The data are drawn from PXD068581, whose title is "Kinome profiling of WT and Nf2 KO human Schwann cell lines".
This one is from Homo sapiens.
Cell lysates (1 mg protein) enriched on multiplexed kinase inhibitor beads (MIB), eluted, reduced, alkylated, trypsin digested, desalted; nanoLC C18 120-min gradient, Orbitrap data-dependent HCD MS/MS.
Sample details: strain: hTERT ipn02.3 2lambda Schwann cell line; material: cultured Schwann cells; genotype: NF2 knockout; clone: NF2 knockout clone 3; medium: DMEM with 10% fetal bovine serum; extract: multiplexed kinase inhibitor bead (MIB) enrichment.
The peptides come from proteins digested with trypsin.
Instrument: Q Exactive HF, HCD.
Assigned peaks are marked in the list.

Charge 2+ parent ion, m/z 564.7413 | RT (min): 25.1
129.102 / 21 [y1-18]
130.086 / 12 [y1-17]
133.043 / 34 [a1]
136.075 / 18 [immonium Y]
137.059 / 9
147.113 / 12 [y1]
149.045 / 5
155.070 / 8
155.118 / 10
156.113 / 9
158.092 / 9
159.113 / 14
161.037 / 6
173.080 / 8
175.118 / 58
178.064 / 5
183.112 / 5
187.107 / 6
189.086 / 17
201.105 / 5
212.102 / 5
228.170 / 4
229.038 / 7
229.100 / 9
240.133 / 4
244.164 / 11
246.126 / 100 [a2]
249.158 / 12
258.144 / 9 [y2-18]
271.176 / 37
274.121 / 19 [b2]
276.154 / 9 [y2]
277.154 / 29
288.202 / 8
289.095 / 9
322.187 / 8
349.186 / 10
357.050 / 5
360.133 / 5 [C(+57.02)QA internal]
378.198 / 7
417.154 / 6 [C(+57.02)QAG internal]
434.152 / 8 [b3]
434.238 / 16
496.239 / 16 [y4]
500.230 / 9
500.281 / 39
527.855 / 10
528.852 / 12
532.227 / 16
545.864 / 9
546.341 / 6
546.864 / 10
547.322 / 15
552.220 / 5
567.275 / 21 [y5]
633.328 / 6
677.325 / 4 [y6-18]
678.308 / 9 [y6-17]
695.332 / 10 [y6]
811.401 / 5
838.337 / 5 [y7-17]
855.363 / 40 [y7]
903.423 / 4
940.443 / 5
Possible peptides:
1) C(+57.02)LC(+57.02)QAGYEK | 0.99
Modifications: carbamidomethylation on C1 and carbamidomethylation on C3
Calculated monoisotopic mass: 1127.4740 Da
Precursor error: -5.2 ppm
Backbone bonds with an ion: 6 of 8
Protein match: Ephrin type-A receptor 2 (EPHA2, P29317)
Measured neutral mass: 1127.468 Da
Peptide ends: one end was not made by the enzyme